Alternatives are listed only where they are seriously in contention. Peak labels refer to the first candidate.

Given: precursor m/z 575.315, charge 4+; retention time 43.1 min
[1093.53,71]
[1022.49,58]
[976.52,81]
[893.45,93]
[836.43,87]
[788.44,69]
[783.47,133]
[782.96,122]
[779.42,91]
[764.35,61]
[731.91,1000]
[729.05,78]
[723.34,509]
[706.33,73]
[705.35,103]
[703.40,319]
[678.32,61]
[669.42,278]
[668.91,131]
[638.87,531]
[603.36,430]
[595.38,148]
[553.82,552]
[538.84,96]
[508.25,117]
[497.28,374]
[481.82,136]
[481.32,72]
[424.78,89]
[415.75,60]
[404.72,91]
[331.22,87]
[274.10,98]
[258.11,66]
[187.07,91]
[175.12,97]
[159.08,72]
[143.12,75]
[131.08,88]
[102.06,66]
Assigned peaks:
- y1, 175.12
- y2, 331.22
- y7(2+), 415.75
- y8(2+), 497.28
- y9(2+), 553.82
- y10(2+), 603.36
- y11(2+), 638.87
- y12(2+), 703.40
- y13(2+), 731.91
- y14(2+), 788.44
- y20(3+), 729.05
- b5, 508.25
- b7, 723.34
- b8, 836.43
- b9, 893.45
- b10, 1022.49
- b11, 1093.53
- y8-17, 976.52
- int. TG-28, 131.08
- int. TG, 159.08
- int. AD, 187.07
- imm E, 102.06
Top candidate: IADHATNIGEAVIYLVTGERR (very high, 99%)
Modified residues: none | Share of listed intensity explained: 72% | Bonds covered: 12 of 20 | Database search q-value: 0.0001 | Measured neutral mass: 2297.231 Da | Residues whose order the peaks leave open: A2-A5, T6-N7, L15-E19

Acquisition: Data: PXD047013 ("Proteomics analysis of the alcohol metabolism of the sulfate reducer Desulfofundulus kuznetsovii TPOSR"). Species: Desulfofundulus sp. TPOSR. Experimental condition: strain: TPOSR (DSM 110707); genome: GCF_011393055.1; material: cells; treatment: lactate (20 mM) as electron donor; time: mid-exponential phase. Proteolysis was carried out with trypsin. Spectra were recorded on Orbitrap Exploris 480 using HCD fragmentation.